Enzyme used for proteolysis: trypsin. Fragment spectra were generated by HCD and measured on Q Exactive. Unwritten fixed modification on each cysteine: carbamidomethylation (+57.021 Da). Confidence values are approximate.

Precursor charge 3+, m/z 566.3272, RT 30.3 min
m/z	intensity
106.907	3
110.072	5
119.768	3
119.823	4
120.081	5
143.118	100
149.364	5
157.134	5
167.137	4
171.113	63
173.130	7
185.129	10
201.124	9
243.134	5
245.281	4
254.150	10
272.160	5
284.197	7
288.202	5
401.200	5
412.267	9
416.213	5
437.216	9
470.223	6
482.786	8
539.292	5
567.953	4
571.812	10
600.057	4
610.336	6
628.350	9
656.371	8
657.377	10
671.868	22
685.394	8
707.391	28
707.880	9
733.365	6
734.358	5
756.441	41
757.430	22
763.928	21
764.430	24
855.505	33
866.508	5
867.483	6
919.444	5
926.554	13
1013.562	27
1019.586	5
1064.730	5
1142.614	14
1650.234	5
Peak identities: 412.267 (y3), 685.394 (y6), 756.441 (y7), 855.505 (y8), 926.554 (y9), 1013.562 (y10), 1142.614 (y11), 571.812 (y11 2+), 628.350 (y12 2+), 671.868 (y13 2+), 707.391 (y14 2+), 763.928 (y15 2+), 171.113 (b2), 284.197 (b3), 143.118 (a2), 157.134 (internal-LA-CO), 173.130 (internal-SL-CO), 185.129 (internal-LA), 201.124 (internal-SL), 243.134 (internal-LE), 254.150 (internal-LAS-H2O), 272.160 (internal-LAS), 401.200 (internal-ASLE), 110.072 (imm. H), 764.430 (y15 2+ M+1)
Candidate peptides: {"AVLASLESAVASSVHKK": "secure, 99%"}
Elemental formula: C74H129N21O24; Mass error: +4.6 ppm; Intensity explained: 74%; Cleavages seen: 11 of 16; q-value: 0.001; Order taken from the database: A1-V2, S12-V14, H15-K17